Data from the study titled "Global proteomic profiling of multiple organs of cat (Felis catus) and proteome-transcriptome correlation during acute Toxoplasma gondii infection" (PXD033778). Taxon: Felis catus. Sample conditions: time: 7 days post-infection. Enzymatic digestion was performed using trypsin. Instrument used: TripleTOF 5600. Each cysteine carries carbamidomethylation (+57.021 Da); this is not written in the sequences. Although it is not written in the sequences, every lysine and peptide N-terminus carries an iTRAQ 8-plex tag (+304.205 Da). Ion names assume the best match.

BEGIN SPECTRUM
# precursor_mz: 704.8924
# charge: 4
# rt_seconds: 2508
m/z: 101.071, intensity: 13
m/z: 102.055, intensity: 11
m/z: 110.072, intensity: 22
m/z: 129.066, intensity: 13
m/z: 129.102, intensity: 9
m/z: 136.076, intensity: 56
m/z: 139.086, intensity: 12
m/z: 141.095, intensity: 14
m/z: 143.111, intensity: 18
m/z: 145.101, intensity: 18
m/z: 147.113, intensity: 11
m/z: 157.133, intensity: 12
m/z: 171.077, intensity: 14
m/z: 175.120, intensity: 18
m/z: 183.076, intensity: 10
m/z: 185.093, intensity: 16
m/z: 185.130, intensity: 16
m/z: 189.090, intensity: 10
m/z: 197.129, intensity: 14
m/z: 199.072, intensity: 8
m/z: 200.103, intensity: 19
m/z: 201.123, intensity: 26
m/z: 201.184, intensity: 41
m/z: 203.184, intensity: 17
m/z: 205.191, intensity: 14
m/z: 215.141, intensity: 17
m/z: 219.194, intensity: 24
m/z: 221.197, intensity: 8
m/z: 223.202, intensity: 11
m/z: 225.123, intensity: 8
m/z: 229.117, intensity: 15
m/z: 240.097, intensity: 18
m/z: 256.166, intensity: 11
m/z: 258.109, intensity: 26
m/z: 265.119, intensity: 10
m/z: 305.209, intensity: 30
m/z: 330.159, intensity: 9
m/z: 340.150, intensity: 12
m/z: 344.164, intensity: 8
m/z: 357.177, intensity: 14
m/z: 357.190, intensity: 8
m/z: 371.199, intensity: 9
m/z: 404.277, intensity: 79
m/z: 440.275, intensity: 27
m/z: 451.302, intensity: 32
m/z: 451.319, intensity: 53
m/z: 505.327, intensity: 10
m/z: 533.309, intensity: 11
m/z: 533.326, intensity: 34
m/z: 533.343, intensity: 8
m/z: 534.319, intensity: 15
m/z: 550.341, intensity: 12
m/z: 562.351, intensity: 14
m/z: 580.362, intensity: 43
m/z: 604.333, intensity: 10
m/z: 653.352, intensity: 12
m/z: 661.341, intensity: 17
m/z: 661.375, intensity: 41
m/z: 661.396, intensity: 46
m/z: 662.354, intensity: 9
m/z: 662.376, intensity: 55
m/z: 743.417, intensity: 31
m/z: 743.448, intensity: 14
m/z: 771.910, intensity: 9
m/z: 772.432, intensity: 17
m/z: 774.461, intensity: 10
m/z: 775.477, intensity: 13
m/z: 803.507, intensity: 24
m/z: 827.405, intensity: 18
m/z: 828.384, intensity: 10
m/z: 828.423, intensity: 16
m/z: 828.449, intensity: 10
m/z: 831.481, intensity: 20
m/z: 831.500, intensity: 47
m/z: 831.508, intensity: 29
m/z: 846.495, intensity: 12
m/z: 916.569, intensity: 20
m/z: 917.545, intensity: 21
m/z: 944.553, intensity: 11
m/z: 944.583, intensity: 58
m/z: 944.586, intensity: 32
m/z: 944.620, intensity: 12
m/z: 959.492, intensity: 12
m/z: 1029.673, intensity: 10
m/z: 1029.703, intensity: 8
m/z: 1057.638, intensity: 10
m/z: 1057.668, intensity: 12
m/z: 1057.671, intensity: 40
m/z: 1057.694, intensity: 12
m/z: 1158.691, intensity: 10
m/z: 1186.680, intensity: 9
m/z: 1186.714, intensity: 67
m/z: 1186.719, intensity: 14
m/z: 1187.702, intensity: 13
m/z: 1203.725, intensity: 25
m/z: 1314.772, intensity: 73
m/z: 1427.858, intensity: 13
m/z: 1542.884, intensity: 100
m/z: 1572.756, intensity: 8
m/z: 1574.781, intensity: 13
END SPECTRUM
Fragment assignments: y1 at 451.319; y2 at 580.362; y5 at 959.492; b4 at 831.500; b5 at 944.583; b6 at 1057.668; b7 at 1186.714; b8 at 1314.772; b9 at 1427.858; b10 at 1542.884; y2-H2O at 562.351; a4 at 803.507; a6 at 1029.673; int. QLD at 357.177; immonium Q at 101.071; immonium E at 102.055; immonium Y at 136.076
Plausible peptides:
  RIQEIIEQLDITTSEYEK: 99%
Mods: only the fixed ones
Molecular formula: C110[13C]14H206N30[15N]2O41
Theoretical neutral mass: 2815.5429 Da
Share of listed intensity explained: 30%
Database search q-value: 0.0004